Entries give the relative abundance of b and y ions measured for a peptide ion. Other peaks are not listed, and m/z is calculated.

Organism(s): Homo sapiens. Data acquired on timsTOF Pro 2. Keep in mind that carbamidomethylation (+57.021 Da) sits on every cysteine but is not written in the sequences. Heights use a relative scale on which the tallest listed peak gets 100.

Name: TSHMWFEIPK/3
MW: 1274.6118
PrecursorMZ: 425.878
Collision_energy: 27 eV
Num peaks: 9
244.166 100 y(2)+
326.146 22 b(3)+
357.250 23 y(3)+
457.186 32 b(4)+
486.292 17 y(4)+
587.789 23 y(9)++
633.361 11 y(5)+
643.266 10 b(5)+
790.334 6 b(6)+

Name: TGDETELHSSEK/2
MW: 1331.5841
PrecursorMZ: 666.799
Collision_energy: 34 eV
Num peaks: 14
274.103 100 b(3)+
276.155 13 y(2)+
363.187 34 y(3)+
403.146 30 b(4)+
450.219 64 y(4)+
504.194 34 b(5)+
587.278 86 y(5)+
633.236 27 b(6)+
700.362 84 y(6)+
829.405 77 y(7)+
930.453 49 y(8)+
1059.495 24 y(9)+
1174.522 40 y(10)+
1186.486 13 b(11)+

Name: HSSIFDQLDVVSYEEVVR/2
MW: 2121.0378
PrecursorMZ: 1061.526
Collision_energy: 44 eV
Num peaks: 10
274.187 82 y(2)+
373.256 36 y(3)+
425.214 38 b(4)+
572.283 18 b(5)+
687.310 100 b(6)+
794.404 38 y(6)+
815.368 17 b(7)+
881.436 38 y(7)+
1194.600 33 y(10)+
1435.743 30 y(12)+

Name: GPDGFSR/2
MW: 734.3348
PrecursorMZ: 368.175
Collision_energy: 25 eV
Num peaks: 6
262.151 11 y(2)+
270.108 21 b(3)+
409.219 45 y(3)+
466.241 52 y(4)+
581.268 100 y(5)+
678.321 17 y(6)+

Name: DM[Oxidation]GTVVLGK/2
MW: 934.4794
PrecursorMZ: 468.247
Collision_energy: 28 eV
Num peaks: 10
204.134 36 y(2)+
263.070 28 b(2)+
317.218 64 y(3)+
320.091 69 b(3)+
416.287 100 y(4)+
515.355 44 y(5)+
520.207 95 b(5)+
616.403 45 y(6)+
619.276 9 b(6)+
673.424 82 y(7)+

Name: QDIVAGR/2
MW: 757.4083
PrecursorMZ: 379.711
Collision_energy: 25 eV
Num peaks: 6
244.093 42 b(2)+
303.178 100 y(3)+
357.177 65 b(3)+
402.246 48 y(4)+
515.330 44 y(5)+
630.357 51 y(6)+

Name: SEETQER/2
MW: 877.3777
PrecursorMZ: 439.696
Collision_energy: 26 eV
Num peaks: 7
304.162 23 y(2)+
346.124 19 b(3)+
432.220 22 y(3)+
533.268 82 y(4)+
575.231 6 b(5)+
662.310 100 y(5)+
791.353 22 y(6)+

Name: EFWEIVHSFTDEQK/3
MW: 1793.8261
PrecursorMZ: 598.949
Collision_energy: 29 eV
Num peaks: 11
275.171 32 y(2)+
496.228 52 y(8)++
545.762 86 y(9)++
602.304 78 y(10)++
620.289 33 y(5)+
666.825 100 y(11)++
759.865 69 y(12)++
767.357 16 y(6)+
833.399 15 y(13)++
854.389 55 y(7)+
991.448 14 y(8)+

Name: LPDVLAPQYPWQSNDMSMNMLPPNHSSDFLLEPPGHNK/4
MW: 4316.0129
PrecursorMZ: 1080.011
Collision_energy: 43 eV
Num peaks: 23
325.174 61 y(6)++
425.239 8 b(4)+
446.238 22 y(8)++
455.236 22 y(4)+
538.324 40 b(5)+
609.361 100 b(6)+
649.342 16 y(6)+
706.413 17 b(7)+
778.384 14 y(7)+
789.389 24 y(14)++
834.472 8 b(8)+
846.410 6 y(15)++
891.468 27 y(8)+
894.937 24 y(16)++
943.463 46 y(17)++
997.535 18 b(9)+
1000.005 42 y(18)++
1004.552 6 y(9)+
1122.547 27 y(20)++
1188.067 14 y(21)++
1231.583 16 y(22)++
1280.667 27 b(11)+
1354.617 23 y(24)++

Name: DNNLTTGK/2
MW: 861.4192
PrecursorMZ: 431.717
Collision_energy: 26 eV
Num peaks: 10
204.134 32 y(2)+
230.077 43 b(2)+
305.182 100 y(3)+
344.120 35 b(3)+
406.230 61 y(4)+
457.204 22 b(4)+
519.314 67 y(5)+
558.252 18 b(5)+
633.357 40 y(6)+
747.400 18 y(7)+

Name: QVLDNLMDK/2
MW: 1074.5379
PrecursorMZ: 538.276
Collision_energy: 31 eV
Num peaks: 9
262.140 81 y(2)+
393.180 57 y(3)+
456.245 15 b(4)+
506.264 35 y(4)+
570.288 32 b(5)+
620.307 100 y(5)+
683.372 30 b(6)+
735.334 65 y(6)+
848.418 65 y(7)+

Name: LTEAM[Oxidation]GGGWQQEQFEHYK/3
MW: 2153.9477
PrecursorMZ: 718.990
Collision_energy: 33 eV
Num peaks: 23
310.176 42 y(2)+
344.182 48 b(3)+
362.177 41 y(5)++
415.219 20 b(4)+
447.235 45 y(3)+
490.727 40 y(7)++
554.757 23 y(8)++
562.254 85 b(5)+
576.278 41 y(4)+
619.276 59 b(6)+
723.346 23 y(5)+
733.319 36 b(8)+
740.336 41 y(11)++
768.847 10 y(12)++
797.358 60 y(13)++
851.405 20 y(6)+
870.875 52 y(14)++
906.394 44 y(15)++
919.398 11 b(9)+
970.915 100 y(16)++
980.447 11 y(7)+
1021.439 10 y(17)++
1108.506 31 y(8)+